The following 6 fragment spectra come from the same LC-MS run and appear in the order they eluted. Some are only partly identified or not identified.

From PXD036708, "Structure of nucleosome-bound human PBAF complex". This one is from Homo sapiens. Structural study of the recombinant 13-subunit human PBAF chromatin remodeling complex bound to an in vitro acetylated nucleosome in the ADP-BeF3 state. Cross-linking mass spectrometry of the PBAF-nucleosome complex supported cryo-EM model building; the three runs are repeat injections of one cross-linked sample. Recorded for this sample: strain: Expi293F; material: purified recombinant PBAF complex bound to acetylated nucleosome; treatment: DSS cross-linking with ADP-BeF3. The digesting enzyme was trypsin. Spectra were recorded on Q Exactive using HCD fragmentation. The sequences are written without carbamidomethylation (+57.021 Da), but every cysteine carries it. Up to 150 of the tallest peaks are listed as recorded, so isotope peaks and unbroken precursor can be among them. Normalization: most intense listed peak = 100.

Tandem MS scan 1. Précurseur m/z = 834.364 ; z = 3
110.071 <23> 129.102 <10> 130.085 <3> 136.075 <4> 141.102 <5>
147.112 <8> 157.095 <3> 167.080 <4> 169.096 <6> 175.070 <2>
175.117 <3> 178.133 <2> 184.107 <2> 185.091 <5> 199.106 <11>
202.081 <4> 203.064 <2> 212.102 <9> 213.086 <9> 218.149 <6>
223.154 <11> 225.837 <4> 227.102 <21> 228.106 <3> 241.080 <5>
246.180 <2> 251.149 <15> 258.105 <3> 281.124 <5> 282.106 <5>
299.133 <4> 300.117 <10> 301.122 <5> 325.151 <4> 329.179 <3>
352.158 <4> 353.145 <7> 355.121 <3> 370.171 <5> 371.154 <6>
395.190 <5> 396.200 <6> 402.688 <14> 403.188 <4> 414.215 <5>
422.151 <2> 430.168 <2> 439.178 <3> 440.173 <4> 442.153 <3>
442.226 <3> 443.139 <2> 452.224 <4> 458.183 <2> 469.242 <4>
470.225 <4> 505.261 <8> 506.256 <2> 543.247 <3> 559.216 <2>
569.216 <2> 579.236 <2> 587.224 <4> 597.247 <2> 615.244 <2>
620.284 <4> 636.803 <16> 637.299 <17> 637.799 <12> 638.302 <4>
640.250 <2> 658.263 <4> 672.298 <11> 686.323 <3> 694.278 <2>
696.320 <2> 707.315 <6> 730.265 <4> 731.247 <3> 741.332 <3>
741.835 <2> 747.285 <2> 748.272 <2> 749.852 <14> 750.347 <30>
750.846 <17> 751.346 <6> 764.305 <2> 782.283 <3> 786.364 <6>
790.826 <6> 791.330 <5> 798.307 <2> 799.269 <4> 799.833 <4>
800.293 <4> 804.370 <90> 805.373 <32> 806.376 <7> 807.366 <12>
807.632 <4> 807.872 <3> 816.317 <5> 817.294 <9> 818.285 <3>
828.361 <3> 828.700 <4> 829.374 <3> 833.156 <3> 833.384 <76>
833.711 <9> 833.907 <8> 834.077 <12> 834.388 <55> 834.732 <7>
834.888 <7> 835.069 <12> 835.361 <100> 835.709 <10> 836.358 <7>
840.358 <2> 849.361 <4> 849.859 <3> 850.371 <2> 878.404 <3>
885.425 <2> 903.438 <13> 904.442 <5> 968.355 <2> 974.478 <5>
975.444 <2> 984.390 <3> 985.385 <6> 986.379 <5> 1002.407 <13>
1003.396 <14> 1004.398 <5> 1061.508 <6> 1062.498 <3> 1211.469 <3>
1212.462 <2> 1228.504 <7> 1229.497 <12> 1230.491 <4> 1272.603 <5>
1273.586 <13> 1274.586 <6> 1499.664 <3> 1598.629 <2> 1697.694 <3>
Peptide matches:
- QENSSNSSPAPEPN[+0.9840]SAVPSDGTEAK (probable, 90%)
Ion assignments:
  147.112 y1+
  218.149 y2+
  505.261 y5+
  620.284 y6+
  707.315 y7+
  804.370 y8+
  402.688 y8++
  903.438 y9+
  452.224 y9++
  974.478 y10+
  1061.508 y11+
  1273.586 y13+
  637.299 y13++
  1499.664 y15+
  750.347 y15++
  258.105 b2+
  747.285 b7+
  1002.407 b10+
  1228.504 b12+
  1598.629 b16+
  1697.694 b17+
  129.102 y1-H2O+
  130.085 y1-NH3+
  329.179 y3-H2O+
  786.364 y8-H2O+
  885.425 y9-H2O+
  741.332 y15-H2O++
  241.080 b2-NH3+
  355.121 b3-NH3+
  442.153 b4-NH3+
  730.265 b7-NH3+
  816.317 b8-H2O+
  817.294 b8-NH3+
  984.390 b10-H2O+
  985.385 b10-NH3+
  1211.469 b12-NH3+
  828.361 p-H2O+++
  141.102 internal PA-CO
  157.095 internal SP-CO
  167.080 internal SP-H2O
  169.096 internal PA
  175.070 internal SS
  185.091 internal SP
  199.106 internal PE-CO
  202.081 internal NS
  203.064 internal N[+0.9840]S
  213.086 internal PN[+0.9840]
  227.102 internal PE
  282.106 internal PN[+0.9840]S-H2O
  300.117 internal PN[+0.9840]S
  371.154 internal PN[+0.9840]SA
  395.190 internal PAPE
  439.178 internal PEPN[+0.9840]
  458.183 internal PSDGT
  470.225 internal PN[+0.9840]SAV
  587.224 internal PSDGTE
  597.247 internal PEPN[+0.9840]SA
  228.106 internal PE 13C
  403.188 y8++ 13C
  637.799 y13++ 13C
  638.302 y13++ 13C2
  741.835 y15-H2O++ 13C
  750.846 y15++ 13C
  751.346 y15++ 13C2
  805.373 y8+ 13C
  806.376 y8+ 13C2
  828.700 p-H2O+++ 13C
  904.442 y9+ 13C
  1212.462 b12-NH3+ 13C
  1274.586 y13+ 13C

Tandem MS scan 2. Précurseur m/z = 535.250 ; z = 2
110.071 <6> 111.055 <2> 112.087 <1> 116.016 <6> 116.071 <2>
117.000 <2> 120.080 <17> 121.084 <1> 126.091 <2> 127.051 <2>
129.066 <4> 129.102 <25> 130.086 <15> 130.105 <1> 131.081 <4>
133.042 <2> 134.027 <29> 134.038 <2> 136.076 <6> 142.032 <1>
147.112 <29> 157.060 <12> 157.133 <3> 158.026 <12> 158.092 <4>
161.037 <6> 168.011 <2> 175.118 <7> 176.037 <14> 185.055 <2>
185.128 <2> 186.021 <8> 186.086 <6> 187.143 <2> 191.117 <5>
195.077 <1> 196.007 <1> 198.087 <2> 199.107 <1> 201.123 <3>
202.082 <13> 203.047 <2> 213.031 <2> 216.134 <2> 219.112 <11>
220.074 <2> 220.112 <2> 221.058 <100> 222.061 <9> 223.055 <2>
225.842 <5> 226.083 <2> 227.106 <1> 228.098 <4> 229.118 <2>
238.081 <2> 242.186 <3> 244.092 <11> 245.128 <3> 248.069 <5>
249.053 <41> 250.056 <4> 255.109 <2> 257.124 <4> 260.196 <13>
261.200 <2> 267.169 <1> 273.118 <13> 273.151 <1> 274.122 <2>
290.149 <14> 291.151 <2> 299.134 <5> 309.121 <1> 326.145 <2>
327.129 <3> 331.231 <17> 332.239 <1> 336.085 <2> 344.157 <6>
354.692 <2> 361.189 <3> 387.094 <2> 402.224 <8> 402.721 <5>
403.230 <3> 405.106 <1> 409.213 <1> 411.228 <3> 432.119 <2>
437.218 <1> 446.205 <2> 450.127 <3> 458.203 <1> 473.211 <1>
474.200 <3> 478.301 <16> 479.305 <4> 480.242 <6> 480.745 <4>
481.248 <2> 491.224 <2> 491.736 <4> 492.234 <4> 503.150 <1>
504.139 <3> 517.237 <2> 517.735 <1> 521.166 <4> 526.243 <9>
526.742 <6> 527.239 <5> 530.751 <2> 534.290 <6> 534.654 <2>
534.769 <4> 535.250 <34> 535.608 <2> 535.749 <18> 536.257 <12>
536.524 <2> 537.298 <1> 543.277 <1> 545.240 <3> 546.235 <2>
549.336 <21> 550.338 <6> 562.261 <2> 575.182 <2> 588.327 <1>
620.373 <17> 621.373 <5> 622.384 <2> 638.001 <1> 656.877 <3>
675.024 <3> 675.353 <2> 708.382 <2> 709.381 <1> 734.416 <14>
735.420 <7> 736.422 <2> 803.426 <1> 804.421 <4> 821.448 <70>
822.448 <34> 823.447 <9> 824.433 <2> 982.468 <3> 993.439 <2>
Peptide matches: not identified

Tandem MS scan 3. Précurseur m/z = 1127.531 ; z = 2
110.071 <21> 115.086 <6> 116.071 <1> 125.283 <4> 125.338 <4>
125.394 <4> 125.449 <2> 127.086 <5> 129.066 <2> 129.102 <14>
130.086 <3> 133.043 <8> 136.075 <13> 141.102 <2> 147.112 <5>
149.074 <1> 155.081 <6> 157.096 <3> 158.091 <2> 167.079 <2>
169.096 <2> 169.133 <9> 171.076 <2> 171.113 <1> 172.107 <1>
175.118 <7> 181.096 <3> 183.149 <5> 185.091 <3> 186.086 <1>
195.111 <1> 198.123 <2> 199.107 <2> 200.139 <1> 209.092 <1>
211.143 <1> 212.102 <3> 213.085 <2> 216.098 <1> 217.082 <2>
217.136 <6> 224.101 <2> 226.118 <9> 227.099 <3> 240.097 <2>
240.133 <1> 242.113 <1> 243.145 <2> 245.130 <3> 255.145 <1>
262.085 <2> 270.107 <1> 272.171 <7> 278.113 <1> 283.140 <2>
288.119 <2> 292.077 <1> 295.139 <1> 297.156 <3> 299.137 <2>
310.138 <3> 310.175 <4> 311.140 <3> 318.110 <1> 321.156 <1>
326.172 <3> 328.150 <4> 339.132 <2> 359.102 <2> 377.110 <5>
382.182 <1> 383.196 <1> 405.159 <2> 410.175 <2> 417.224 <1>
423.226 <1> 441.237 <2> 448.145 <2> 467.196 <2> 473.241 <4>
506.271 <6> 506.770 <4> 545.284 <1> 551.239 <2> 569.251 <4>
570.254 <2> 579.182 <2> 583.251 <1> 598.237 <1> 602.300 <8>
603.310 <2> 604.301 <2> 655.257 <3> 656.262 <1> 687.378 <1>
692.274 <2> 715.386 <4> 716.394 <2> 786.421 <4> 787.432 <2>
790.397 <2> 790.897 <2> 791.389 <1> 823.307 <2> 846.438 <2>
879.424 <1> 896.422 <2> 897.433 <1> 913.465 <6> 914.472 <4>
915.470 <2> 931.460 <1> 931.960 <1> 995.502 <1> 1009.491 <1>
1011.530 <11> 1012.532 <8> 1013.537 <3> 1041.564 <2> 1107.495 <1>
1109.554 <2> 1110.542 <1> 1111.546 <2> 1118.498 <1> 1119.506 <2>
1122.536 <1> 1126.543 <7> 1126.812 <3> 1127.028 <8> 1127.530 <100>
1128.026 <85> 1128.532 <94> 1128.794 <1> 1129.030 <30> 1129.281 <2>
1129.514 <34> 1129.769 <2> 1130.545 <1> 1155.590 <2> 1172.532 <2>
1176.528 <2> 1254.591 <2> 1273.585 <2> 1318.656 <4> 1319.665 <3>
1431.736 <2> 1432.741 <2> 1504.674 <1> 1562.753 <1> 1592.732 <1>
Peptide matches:
- LMCTN[+0.9840]AMIYNKPETIYYK (probable, 90%)
Ion assignments:
  147.112 y1+
  310.175 y2+
  473.241 y3+
  687.378 y5+
  913.465 y7+
  1041.564 y8+
  1155.590 y9+
  1318.656 y10+
  1431.736 y11+
  245.130 b2+
  405.159 b3+
  692.274 b6+
  823.307 b7+
  129.102 y1-H2O+
  130.086 y1-NH3+
  896.422 y7-NH3+
  217.136 a2+
  1127.530 p++
  133.043 C(cam) immonium
  136.075 Y immonium
  897.433 y7-NH3+ 13C
  914.472 y7+ 13C
  915.470 y7+ 13C2
  1128.026 p++ 13C
  1128.532 p++ 13C2
  1129.030 p++ 13C3
  1319.665 y10+ 13C
  1432.741 y11+ 13C

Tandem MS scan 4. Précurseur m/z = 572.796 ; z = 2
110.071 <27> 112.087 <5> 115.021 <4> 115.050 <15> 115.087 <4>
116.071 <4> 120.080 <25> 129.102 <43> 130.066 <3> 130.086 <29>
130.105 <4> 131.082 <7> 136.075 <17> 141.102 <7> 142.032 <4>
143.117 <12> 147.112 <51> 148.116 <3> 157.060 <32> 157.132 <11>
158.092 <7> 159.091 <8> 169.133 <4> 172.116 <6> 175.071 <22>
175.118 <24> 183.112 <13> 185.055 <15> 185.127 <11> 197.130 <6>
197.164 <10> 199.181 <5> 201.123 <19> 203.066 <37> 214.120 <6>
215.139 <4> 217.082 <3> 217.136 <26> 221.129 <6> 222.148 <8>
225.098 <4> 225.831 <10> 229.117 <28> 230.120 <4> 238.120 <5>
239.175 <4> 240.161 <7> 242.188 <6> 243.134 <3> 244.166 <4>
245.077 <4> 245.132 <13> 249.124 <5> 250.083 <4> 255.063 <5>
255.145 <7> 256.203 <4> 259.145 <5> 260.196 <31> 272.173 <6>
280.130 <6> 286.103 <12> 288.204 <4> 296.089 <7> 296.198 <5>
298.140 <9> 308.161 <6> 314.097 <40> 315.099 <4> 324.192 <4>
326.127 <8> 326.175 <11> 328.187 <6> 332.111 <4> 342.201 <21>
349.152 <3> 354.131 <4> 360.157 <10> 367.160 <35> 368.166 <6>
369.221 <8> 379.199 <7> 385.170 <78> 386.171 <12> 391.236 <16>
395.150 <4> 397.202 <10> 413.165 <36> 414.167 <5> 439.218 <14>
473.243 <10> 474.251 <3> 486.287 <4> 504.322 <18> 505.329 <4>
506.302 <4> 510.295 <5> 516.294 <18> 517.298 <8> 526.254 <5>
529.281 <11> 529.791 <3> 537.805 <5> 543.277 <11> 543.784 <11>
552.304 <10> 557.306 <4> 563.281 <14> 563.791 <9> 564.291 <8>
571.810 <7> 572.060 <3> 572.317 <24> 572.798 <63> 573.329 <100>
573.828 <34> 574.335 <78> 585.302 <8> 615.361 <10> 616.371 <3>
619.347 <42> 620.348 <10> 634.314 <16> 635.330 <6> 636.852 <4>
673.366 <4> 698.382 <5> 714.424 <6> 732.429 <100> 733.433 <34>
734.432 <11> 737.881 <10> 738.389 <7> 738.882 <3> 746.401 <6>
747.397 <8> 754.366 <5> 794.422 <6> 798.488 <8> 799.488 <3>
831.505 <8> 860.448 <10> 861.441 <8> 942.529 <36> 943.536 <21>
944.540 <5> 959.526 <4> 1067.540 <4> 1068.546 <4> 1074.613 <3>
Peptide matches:
- SDE[-18.0106]VIDLMIK (probable, 85%)
Ion assignments:
  147.112 y1+
  260.196 y2+
  391.236 y3+
  504.322 y4+
  619.347 y5+
  732.429 y6+
  831.505 y7+
  942.529 y8+
  529.281 y9++
  203.066 b2+
  314.097 b3+
  413.165 b4+
  526.254 b5+
  754.366 b7+
  129.102 y1-H2O+
  130.086 y1-NH3+
  714.424 y6-H2O+
  185.055 b2-H2O+
  296.089 b3-H2O+
  175.071 a2+
  286.103 a3+
  385.170 a4+
  563.791 p-H2O++
  572.798 p++
  324.192 internal E[-18.0106]VI
  328.187 internal VID
  342.201 internal IDL
  360.157 internal DLM
  439.218 internal DE[-18.0106]VI
  473.243 internal IDLM
  130.105 y1-H2O+ 13C
  148.116 y1+ 13C
  315.099 b3+ 13C
  386.171 a4+ 13C
  414.167 b4+ 13C
  474.251 internal IDLM 13C
  505.329 y4+ 13C
  564.291 p-H2O++ 13C
  620.348 y5+ 13C
  733.433 y6+ 13C
  734.432 y6+ 13C2
  943.536 y8+ 13C
  944.540 y8+ 13C2

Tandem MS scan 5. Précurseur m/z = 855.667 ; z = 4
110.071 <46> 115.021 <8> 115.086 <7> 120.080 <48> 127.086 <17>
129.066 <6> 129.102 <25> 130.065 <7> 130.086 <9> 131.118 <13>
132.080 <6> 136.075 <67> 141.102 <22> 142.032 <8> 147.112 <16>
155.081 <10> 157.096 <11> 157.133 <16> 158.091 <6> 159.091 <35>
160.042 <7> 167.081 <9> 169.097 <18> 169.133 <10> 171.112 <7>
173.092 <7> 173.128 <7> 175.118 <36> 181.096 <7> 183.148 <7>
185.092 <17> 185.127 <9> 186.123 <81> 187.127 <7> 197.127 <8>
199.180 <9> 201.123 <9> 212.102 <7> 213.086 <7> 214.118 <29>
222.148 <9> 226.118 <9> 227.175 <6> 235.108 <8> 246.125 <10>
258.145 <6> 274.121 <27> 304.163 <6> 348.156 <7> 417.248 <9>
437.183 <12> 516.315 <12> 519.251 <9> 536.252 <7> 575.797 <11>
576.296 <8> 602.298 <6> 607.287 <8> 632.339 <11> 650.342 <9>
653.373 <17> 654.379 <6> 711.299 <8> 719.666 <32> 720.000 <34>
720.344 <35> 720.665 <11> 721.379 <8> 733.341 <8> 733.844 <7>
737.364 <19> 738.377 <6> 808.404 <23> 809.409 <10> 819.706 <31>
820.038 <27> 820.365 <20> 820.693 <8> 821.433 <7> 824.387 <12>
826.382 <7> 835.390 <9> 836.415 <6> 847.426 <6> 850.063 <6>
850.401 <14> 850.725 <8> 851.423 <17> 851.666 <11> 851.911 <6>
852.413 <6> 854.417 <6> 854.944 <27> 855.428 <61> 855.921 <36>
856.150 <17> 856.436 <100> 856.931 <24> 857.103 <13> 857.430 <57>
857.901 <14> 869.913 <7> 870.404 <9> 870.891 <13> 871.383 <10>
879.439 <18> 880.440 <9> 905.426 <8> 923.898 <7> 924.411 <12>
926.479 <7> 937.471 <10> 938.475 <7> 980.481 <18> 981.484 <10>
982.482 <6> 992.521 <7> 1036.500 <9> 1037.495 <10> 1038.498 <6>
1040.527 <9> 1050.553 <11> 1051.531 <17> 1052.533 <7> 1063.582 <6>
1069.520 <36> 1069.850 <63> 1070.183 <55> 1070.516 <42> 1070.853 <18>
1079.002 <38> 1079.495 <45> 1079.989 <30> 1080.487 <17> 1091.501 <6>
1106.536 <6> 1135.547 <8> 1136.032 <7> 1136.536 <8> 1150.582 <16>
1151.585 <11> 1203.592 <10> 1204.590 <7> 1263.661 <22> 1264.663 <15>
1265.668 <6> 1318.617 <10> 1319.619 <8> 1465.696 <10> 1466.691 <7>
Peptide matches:
- NVTEQTNHIIIPSYASWFDYNCIHVIER (probable, 90%)
Ion assignments:
  175.118 y1+
  304.163 y2+
  417.248 y3+
  516.315 y4+
  653.373 y5+
  926.479 y7+
  1040.527 y8+
  1203.592 y9+
  602.298 y9++
  1318.617 y10+
  1465.696 y11+
  733.341 y11++
  826.382 y12++
  869.913 y13++
  905.426 y14++
  1079.002 y17++
  719.666 y17+++
  1135.547 y18++
  1069.520 y26+++
  214.118 b2+
  924.411 b8+
  1037.495 b9+
  519.251 b9++
  1150.582 b10+
  575.797 b10++
  1263.661 b11+
  632.339 b11++
  1051.531 b18++
  158.091 y1-NH3+
  186.123 a2+
  851.423 p-NH3++++
  157.096 internal PS-CO
  167.081 internal PS-H2O
  173.128 internal VT-CO
  185.092 internal PS
  199.180 internal II-CO
  201.123 internal VT
  227.175 internal II
  235.108 internal YA
  246.125 internal SW-CO
  274.121 internal SW
  348.156 internal PSY
  110.071 H immonium
  120.080 F immonium
  136.075 Y immonium
  159.091 W immonium
  187.127 a2+ 13C
  576.296 b10++ 13C
  654.379 y5+ 13C
  720.000 y17+++ 13C
  733.844 y11++ 13C
  851.666 p-NH3++++ 13C
  851.911 p-NH3++++ 13C2
  1038.498 b9+ 13C
  1069.850 y26+++ 13C
  1070.183 y26+++ 13C2
  1070.516 y26+++ 13C3
  1079.495 y17++ 13C
  1079.989 y17++ 13C2
  1080.487 y17++ 13C3
  1151.585 b10+ 13C
  1204.590 y9+ 13C
  1264.663 b11+ 13C
  1265.668 b11+ 13C2
  1319.619 y10+ 13C
  1466.691 y11+ 13C

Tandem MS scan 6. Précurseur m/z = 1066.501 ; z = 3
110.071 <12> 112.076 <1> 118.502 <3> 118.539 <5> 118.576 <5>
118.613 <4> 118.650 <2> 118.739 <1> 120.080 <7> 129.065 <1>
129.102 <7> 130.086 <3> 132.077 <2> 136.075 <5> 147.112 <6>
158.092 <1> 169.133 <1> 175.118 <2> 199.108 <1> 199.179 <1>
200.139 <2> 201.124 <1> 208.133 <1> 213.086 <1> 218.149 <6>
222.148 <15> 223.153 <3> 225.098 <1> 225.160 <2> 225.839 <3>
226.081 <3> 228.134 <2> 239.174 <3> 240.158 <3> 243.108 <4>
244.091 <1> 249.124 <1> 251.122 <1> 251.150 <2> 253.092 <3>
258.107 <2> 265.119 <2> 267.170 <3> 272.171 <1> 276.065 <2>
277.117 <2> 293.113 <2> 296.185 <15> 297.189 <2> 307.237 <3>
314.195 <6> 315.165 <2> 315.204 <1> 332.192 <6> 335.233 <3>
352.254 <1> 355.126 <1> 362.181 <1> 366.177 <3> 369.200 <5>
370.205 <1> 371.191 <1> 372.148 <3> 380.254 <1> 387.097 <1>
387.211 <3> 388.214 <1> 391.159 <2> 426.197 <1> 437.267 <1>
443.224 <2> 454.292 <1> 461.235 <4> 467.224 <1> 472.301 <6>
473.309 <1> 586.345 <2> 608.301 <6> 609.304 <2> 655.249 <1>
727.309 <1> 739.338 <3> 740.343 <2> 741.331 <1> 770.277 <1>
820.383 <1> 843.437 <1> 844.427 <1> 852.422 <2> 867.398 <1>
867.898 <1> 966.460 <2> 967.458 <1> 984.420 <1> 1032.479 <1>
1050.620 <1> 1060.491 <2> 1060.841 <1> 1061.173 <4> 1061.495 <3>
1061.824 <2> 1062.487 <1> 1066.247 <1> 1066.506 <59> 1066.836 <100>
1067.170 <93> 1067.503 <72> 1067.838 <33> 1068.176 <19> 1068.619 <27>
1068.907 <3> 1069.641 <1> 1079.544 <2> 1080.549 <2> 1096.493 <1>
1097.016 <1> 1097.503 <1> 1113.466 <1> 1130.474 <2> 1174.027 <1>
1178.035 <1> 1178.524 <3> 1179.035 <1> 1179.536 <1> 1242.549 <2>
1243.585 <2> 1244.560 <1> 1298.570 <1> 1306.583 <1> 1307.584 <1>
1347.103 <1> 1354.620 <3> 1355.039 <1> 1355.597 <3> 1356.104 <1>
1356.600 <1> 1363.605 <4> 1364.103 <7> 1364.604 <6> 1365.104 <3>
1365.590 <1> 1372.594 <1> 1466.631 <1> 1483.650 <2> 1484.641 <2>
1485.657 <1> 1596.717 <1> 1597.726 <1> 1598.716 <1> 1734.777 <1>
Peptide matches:
- TKLKN[+0.9840]QEYETLDHLECDLNLMFENAK (probable, 85%)
Ion assignments:
  147.112 y1+
  218.149 y2+
  332.192 y3+
  461.235 y4+
  608.301 y5+
  739.338 y6+
  852.422 y7+
  966.460 y8+
  1079.544 y9+
  1354.620 y11+
  1483.650 y12+
  1596.717 y13+
  867.398 y14++
  1096.493 y18++
  1178.035 y19++
  1242.549 y20++
  1306.583 y21++
  1364.103 y22++
  586.345 b5+
  843.437 b7+
  129.102 y1-H2O+
  130.086 y1-NH3+
  200.139 y2-H2O+
  201.124 y2-NH3+
  315.165 y3-NH3+
  443.224 y4-H2O+
  1466.631 y12-NH3+
  1355.597 y22-NH3++
  454.292 b4-NH3+
  1060.491 p-H2O+++
  1060.841 p-NH3+++
  1066.506 p+++
  366.177 internal LDH
  391.159 internal FEN
  467.224 internal TLDH
  110.071 H immonium
  120.080 F immonium
  136.075 Y immonium
  609.304 y5+ 13C
  740.343 y6+ 13C
  867.898 y14++ 13C
  967.458 y8+ 13C
  1061.173 p-NH3+++ 13C
  1066.836 p+++ 13C
  1067.170 p+++ 13C2
  1067.503 p+++ 13C3
  1080.549 y9+ 13C
  1356.104 y22-NH3++ 13C
  1356.600 y22-NH3++ 13C2
  1364.604 y22++ 13C
  1365.104 y22++ 13C2
  1484.641 y12+ 13C
  1597.726 y13+ 13C
  1598.716 y13+ 13C2